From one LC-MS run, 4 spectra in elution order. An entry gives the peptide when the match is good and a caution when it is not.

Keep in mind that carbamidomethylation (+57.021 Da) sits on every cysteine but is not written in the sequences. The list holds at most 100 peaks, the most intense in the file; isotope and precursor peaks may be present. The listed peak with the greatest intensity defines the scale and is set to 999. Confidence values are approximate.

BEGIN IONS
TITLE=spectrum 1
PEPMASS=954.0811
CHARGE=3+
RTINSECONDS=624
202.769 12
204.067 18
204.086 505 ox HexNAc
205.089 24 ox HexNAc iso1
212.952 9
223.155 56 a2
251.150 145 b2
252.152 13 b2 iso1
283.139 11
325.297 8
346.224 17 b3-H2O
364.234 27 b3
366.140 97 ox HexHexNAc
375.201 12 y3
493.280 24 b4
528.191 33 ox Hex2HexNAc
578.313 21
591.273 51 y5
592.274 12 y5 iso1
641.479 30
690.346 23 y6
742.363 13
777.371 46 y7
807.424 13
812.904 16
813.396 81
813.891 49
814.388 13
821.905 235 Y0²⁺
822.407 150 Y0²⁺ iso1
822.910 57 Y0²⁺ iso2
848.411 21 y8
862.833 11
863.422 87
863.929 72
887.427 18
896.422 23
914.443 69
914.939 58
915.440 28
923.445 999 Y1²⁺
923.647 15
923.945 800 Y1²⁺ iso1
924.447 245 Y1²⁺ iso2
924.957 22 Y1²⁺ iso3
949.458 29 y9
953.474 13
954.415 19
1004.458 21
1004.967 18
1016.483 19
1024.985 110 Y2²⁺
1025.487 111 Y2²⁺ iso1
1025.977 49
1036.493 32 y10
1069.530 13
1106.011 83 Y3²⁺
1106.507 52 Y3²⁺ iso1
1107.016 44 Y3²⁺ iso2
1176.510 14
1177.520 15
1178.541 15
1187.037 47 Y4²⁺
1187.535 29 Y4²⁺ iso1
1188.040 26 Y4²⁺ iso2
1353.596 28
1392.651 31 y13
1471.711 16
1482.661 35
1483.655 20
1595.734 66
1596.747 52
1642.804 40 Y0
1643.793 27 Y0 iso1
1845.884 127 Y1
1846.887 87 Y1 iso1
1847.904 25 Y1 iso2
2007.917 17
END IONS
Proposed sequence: HLLEN(HexNAc2Hex5)STASVSEAER with an M+1 precursor, probability 90%
Explained intensity: 80%

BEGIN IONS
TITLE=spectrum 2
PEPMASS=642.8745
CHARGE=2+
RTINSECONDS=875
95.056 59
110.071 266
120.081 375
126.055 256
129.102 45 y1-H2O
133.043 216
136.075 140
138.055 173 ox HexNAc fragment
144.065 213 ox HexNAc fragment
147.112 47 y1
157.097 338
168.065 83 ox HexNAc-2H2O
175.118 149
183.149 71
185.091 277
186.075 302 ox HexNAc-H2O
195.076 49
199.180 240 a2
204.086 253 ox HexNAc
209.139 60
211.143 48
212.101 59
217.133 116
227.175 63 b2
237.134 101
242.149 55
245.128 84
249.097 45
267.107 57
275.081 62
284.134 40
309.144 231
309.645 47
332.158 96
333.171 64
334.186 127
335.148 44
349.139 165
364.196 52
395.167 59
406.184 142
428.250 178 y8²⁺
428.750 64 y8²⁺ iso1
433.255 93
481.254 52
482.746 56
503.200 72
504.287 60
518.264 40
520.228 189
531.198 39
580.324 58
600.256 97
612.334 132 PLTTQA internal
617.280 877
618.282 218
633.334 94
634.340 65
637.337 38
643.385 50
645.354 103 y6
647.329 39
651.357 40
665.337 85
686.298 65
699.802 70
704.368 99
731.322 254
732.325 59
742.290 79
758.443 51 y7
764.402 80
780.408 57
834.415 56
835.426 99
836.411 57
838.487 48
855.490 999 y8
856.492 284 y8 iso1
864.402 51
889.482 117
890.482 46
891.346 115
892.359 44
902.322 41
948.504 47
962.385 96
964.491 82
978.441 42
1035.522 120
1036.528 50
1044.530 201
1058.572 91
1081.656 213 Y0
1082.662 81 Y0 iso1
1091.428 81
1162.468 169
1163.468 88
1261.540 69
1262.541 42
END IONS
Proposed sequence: LIPLTTQAPK plus O-linked sugar of composition HexNAc1 (+203.079 Da), site not determined, probability 90%

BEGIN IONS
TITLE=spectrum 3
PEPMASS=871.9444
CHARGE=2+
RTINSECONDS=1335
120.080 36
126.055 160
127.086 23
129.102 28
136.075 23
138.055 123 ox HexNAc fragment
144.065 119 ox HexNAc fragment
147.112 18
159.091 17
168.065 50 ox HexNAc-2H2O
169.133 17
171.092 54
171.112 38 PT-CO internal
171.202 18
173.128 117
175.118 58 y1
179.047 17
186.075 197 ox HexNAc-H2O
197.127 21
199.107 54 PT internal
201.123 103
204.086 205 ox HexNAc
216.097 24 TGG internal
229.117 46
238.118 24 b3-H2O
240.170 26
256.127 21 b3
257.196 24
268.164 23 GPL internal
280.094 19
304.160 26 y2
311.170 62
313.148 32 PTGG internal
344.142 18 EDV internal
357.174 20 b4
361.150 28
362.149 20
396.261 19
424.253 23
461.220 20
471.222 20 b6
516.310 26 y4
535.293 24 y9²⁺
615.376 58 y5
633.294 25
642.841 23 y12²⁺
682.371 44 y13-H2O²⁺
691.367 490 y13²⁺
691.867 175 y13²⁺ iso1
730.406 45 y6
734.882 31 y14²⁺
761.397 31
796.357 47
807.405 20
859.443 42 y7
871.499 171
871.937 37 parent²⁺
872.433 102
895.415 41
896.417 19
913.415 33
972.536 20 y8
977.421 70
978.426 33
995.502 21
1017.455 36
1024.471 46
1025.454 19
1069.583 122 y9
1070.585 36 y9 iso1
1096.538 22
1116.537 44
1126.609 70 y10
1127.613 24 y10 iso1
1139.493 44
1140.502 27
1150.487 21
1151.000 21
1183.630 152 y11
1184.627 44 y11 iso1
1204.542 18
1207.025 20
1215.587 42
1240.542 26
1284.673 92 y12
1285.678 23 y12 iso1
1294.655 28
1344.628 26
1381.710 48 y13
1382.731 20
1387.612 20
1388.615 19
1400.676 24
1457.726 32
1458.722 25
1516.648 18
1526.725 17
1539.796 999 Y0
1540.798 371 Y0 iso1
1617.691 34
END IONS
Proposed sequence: ASPTGGPLEDVVIER, carrying O-linked sugar of composition HexNAc1 (+203.079 Da) at an undetermined site, probability 90%

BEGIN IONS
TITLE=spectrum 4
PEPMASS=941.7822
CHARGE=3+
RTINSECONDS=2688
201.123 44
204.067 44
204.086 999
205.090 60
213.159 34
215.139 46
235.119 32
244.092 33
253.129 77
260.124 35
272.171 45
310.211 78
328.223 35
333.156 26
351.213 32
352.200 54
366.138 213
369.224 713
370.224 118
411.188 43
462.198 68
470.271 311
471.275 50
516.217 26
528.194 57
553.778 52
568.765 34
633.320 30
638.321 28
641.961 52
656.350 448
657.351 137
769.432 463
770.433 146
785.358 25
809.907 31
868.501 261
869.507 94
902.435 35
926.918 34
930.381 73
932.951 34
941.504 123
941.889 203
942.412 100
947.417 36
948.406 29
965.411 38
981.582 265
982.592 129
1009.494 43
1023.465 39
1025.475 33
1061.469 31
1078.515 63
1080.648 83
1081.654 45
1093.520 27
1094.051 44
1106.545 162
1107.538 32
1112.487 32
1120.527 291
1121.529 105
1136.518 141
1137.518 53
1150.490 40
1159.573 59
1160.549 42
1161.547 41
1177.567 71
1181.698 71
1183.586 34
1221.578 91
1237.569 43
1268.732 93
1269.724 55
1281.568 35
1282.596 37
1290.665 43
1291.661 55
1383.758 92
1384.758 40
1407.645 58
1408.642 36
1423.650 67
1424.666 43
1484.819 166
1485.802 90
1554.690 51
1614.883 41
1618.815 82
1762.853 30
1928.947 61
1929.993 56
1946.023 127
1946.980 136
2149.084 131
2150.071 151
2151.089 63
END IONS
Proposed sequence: unknown

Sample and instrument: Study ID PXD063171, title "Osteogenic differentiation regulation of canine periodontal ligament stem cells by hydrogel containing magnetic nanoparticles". Species of origin: Canis lupus lupus. Proteins extracted in urea/TEAB with protease inhibitor (EasyPep kit), reduced with TCEP, alkylated with iodoacetamide, digested 3 h, cleaned up, dried and resuspended in 0.1% formic acid; analysed on a Q Exactive. Conditions of this sample: material: periodontal ligament stem cells. enzyme=trypsin. These spectra were measured on Q Exactive.